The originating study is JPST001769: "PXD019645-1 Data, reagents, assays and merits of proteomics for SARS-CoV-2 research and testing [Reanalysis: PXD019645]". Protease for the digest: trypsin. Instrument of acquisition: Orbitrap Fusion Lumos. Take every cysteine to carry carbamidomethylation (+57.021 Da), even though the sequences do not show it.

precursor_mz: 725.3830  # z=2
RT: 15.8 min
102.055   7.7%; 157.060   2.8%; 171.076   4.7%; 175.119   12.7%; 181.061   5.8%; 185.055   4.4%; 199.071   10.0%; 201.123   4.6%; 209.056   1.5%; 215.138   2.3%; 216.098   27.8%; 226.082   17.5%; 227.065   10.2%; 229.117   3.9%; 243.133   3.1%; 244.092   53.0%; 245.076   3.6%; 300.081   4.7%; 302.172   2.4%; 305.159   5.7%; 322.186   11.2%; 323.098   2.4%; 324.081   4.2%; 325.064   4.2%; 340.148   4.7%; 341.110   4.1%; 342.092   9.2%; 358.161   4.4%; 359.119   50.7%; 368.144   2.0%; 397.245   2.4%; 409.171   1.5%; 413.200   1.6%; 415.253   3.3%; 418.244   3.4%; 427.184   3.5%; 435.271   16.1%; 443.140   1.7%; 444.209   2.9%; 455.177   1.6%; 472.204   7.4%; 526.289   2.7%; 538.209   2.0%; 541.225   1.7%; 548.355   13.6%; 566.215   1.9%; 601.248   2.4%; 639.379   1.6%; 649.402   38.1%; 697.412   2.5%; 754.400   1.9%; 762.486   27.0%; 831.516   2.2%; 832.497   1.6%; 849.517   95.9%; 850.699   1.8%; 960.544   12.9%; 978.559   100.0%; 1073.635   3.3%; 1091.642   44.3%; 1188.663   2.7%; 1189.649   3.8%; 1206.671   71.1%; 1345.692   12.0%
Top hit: NEDLESLTIIFR
Conf.: confident, 99%
Mods: none
Calculated monoisotopic mass: 1448.7511 Da
Precursor error: +0.2 ppm
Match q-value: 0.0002
Residues whose order the peaks leave open: N1-E2
Fragment ions:
102.055   7.7% imm. E; 157.060   2.8% n/a; 171.076   4.7% n/a; 175.119   12.7% y1; 181.061   5.8% n/a; 185.055   4.4% n/a; 199.071   10.0% n/a; 201.123   4.6% SL internal; 209.056   1.5% n/a; 215.138   2.3% LT internal; 216.098   27.8% a2; 226.082   17.5% b2-H2O; 227.065   10.2% b2-NH3; 229.117   3.9% DL internal; 243.133   3.1% LE internal; 244.092   53.0% b2; 245.076   3.6% ED internal; 300.081   4.7% n/a; 302.172   2.4% SLT internal; 305.159   5.7% y2-NH3; 322.186   11.2% y2; 323.098   2.4% n/a; 324.081   4.2% n/a; 325.064   4.2% n/a; 340.148   4.7% EDL-H2O internal; 341.110   4.1% b3-H2O; 342.092   9.2% b3-NH3; 358.161   4.4% EDL internal; 359.119   50.7% b3; 368.144   2.0% n/a; 397.245   2.4% n/a; 409.171   1.5% n/a; 413.200   1.6% n/a; 415.253   3.3% SLTI internal; 418.244   3.4% y3-NH3; 427.184   3.5% n/a; 435.271   16.1% y3; 443.140   1.7% n/a; 444.209   2.9% a4; 455.177   1.6% b4-NH3; 472.204   7.4% b4; 526.289   2.7% n/a; 538.209   2.0% n/a; 541.225   1.7% n/a; 548.355   13.6% y4; 566.215   1.9% n/a; 601.248   2.4% b5; 639.379   1.6% n/a; 649.402   38.1% y5; 697.412   2.5% n/a; 754.400   1.9% n/a; 762.486   27.0% y6; 831.516   2.2% n/a; 832.497   1.6% y7-NH3; 849.517   95.9% y7; 850.699   1.8% n/a; 960.544   12.9% y8-H2O; 978.559   100.0% y8; 1073.635   3.3% y9-H2O; 1091.642   44.3% y9; 1188.663   2.7% y10-H2O; 1189.649   3.8% y10-NH3; 1206.671   71.1% y10; 1345.692   12.0% n/a